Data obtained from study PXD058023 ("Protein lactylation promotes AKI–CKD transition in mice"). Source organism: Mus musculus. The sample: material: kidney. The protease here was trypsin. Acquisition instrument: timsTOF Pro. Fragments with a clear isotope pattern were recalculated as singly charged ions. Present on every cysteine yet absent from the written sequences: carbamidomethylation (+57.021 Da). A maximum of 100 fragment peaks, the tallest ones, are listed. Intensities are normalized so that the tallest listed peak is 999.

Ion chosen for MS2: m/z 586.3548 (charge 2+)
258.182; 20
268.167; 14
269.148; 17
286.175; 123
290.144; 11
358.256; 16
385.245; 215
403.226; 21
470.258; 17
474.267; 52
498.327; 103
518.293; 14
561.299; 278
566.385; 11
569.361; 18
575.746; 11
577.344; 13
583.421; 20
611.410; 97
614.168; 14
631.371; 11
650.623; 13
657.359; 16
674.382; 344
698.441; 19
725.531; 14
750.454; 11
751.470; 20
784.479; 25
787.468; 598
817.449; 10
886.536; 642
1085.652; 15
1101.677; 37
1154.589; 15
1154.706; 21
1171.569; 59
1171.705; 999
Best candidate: AK[hydroxyisobutyryl]VLLSALDR (prob. 90%)
Mods: hydroxyisobutyrylation on K2 | Chemical formula: C52H94N14O16 | Calculated monoisotopic mass: 1170.6972 Da | Precursor error: -1.9 ppm | Matched intensity: 91% | Bonds covered: 7 of 9 | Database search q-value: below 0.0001 | Protein: C-1-tetrahydrofolate synthase, cytoplasmic (Mthfd1, Q922D8) | Location: 353-362 | Residues whose order the peaks leave open: A1-K2, D9-R10
Peaks accounted for: 258.182 is a2, 268.167 is b2-H2O, 269.148 is b2-NH3, 286.175 is b2, 290.144 is y2, 385.245 is b3, 403.226 is y3, 474.267 is y4, 498.327 is b4, 561.299 is y5, 577.344 is parent-H2O(2+), 611.410 is b5, 657.359 is y6-NH3, 674.382 is y6, 698.441 is b6, 751.470 is b7-H2O, 787.468 is y7, 886.536 is y8, 1171.705 is parent